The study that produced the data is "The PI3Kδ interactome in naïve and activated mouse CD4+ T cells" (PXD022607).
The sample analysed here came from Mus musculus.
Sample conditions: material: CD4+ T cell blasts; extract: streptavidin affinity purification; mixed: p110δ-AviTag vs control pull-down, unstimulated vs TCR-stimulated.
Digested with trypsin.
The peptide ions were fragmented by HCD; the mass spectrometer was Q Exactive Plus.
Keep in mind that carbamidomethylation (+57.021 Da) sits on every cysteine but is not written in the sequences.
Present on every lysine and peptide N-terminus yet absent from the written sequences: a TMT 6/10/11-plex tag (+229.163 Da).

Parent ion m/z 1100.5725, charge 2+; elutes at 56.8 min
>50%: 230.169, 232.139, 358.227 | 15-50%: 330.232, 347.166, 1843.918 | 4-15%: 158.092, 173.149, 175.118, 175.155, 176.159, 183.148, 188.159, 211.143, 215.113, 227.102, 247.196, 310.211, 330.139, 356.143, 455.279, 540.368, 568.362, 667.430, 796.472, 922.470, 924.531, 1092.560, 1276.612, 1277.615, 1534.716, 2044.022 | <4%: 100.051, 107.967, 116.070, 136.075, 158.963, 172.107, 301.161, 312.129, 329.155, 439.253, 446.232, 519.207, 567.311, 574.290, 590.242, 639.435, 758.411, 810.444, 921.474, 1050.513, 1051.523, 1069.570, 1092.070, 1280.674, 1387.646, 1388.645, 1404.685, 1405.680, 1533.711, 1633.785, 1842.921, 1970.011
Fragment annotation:
136.075  Y immonium
158.092  y(1)-NH3
175.118  y(1)
183.148  internal PL-CO
211.143  internal PL
215.113  y(2)-NH3
227.102  internal PE
230.169  tag ion
232.139  y(2)
310.211  internal PLV
329.155  y(3)-H2O
330.139  y(3)-NH3
330.232  a(1)
347.166  y(3)
356.143  internal PEE
358.227  b(1)
439.253  internal PLVE
446.232  y(4)
455.279  b(2)
519.207  internal PEEY
540.368  a(3)
567.311  internal PLVEQ
568.362  b(3)
574.290  y(5)
590.242  internal PEEYA
639.435  a(4)
667.430  b(4)
758.411  y(7)
796.472  b(5)
921.474  y(8)
924.531  b(6)
1050.513  y(9)
1051.523  y(9)+i
1276.612  y(11)
1277.615  y(11)+i
1387.646  y(12)-NH3
1388.645  y(12)-NH3+i
1533.711  y(13)
1842.921  y(16)
Match: QPLVEQPEEYALQVN[Deamidated]GR, 0.99
Formula: C94[13C]4H155N24[15N]O32
Calculated mass: 2199.1375 Da
Cleavages seen: 14 of 16
Order not shown by the fragments: P7-E8, A11-L12